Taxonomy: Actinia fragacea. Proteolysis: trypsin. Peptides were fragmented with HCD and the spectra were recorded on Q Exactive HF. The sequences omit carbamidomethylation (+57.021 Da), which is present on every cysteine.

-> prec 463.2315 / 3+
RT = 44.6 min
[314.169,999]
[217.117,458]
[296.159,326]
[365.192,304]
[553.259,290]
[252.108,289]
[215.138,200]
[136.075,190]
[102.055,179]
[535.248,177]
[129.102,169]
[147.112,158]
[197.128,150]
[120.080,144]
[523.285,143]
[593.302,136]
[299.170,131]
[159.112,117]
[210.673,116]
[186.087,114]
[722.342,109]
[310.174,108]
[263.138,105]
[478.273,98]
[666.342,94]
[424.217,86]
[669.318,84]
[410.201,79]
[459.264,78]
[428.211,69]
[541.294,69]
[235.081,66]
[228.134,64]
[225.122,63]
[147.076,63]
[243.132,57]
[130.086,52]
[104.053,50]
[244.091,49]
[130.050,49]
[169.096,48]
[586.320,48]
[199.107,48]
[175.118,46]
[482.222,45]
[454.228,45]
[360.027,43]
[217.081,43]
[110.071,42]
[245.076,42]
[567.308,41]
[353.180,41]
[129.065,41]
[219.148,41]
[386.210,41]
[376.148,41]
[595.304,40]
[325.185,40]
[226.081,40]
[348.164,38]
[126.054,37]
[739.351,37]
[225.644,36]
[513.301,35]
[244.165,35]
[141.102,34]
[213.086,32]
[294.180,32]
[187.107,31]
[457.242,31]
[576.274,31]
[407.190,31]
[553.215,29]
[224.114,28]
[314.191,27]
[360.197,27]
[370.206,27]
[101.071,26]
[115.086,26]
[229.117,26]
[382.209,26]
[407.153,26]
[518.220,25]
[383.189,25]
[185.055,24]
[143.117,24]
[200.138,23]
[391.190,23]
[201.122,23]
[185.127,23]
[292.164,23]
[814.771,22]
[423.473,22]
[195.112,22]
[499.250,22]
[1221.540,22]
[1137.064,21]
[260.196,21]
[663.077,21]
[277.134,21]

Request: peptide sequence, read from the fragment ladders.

Neutral precursor mass: 1386.673 Da, from m/z 463.2315 at charge 3+.

y series, reading in from the C-terminus, initial value water plus a proton (19.018):
y1 147.112: +128.094 = K
y2 310.174: +163.062 = Y
y3 424.217: +114.043 = N
y4 553.259: +129.042 = E
y5 666.342: +113.083 = L/I
MH+ exceeds the last y ion by 721.34, corresponding to an unread stretch

b ladder as read from the N-terminus, with a proton (1.007) as the base:
b2 252.108: +251.101 = perhaps H + N (order unknown)
b3 365.192: +113.084 = L/I
b4 478.273: +113.081 = L/I
b5 593.302: +115.029 = D
b6 722.342: +129.040 = E

What the steps support is <gap 251.101>LLDELENYK; they leave the rest open. Any L could be I.

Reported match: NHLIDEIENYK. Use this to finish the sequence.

The gap of 251.101 is NH, calculated 251.102.
Peptide mass: 1386.678 Da (calculated).

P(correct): 99%
Fragment ions:
102.06	imm. E
110.07	imm. H
129.10	y(1)-H2O
130.09	y(1)-NH3
136.08	imm. Y
147.08	y(2)-NH3++
147.11	y(1)
224.11	a(2)
235.08	b(2)-NH3
252.11	b(2)
277.13	y(4)++
292.16	y(2)-H2O
310.17	y(2)
348.16	b(3)-NH3
365.19	b(3)
407.15	int ENY
407.19	y(3)-NH3
424.22	y(3)
478.27	b(4)
535.25	y(4)-H2O
553.26	y(4)
576.27	b(5)-NH3
593.30	b(5)
666.34	y(5)
722.34	b(6)